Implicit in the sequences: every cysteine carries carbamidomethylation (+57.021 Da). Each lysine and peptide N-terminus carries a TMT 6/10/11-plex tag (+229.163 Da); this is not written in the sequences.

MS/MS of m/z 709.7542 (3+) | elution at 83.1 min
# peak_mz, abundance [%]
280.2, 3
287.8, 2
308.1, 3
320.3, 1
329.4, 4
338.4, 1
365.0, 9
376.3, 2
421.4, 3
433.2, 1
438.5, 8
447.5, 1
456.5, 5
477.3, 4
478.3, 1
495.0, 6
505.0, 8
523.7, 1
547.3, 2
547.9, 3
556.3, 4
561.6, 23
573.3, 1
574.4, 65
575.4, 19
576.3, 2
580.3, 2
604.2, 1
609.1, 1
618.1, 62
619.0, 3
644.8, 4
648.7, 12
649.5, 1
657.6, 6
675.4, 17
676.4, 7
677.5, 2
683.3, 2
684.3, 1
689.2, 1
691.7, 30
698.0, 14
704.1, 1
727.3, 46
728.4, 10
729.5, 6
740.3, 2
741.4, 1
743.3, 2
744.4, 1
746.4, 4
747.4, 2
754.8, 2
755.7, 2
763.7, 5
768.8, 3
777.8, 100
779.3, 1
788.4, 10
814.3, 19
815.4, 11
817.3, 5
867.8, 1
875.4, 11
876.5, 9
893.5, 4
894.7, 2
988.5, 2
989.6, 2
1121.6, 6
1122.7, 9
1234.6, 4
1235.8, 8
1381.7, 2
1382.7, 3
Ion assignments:
376.3 → y1 +K
477.3 → y2 +T
574.4 → y3 +P
675.4 → y4 +T
746.4 → y5 +A
814.3 → b6
505.0 → b8++ +PP
1121.6 → b9 +I
561.6 → b9++
1234.6 → b10 +I
618.1 → b10++
691.7 → b11++ +F
727.3 → b12++ +A
777.8 → b13++ +T
556.3 → y3-H2O
875.4 → y6-H2O
648.7 → y10-H2O++ or y10-NH3++
478.3 → y2 isotope
575.4 → y3 isotope
676.4 → y4 isotope
747.4 → y5 isotope
815.4 → b6 isotope
Candidate: PVSTEAPPIIFATPTK
P(correct): 0.99
PTMs: only the fixed ones
Molecular formula: C94[13C]8H165N19[15N]2O27
Bond coverage: 9 of 15
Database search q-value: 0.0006
Protein: Cytochrome c oxidase subunit 7A2-like, mitochondrial (Cox7a2l, Q61387)
Location: 28-43
Neutral mass: 2126.241 Da
Residues whose order the peaks leave open: P1-A6

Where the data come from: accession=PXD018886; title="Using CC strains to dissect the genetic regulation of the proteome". Derived from Mus musculus. Recorded for this sample: material: liver; strain: Collaborative Cross inbred strains (mixed); mixed: 10 Collaborative Cross mice of both sexes plus pooled reference channel. Proteins were subjected to digestion with trypsin. The spectra come from Orbitrap Fusion Lumos, and fragmentation was by CID. Fragments were measured at unit resolution, so match them within 0.5 m/z.